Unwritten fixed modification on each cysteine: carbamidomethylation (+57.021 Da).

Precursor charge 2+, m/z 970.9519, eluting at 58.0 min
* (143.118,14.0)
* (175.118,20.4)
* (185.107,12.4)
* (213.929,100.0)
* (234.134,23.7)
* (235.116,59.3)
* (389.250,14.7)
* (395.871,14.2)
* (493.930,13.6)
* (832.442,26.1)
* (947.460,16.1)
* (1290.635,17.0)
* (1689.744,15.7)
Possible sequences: {"HPDDWTEIDSAAVDTIR": 0.90}
Modified residues: none | Monoisotopic mass: 1939.8912 Da | Precursor error: -1.0 ppm | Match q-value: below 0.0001 | Species: Mycobacterium tuberculosis | Measured neutral mass: 1939.889 Da | Stretches of unproven order: H1-P2, D3-W5, T6-I8, S10-D14, T15-I16
Ion assignments:
175.118: y(1)
389.250: y(3)
832.442: y(8)
947.460: y(9)
1290.635: y(12)
235.116: b(2)
1689.744: y(15)-NH3

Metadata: Sample organism: Mycobacterium tuberculosis. The sample: material: cells; medium: Middlebrook 7H9 with OADC; extract: whole-cell lysate, in-gel trypsin digest. Protein cleavage by trypsin. Instrument used: Q Exactive.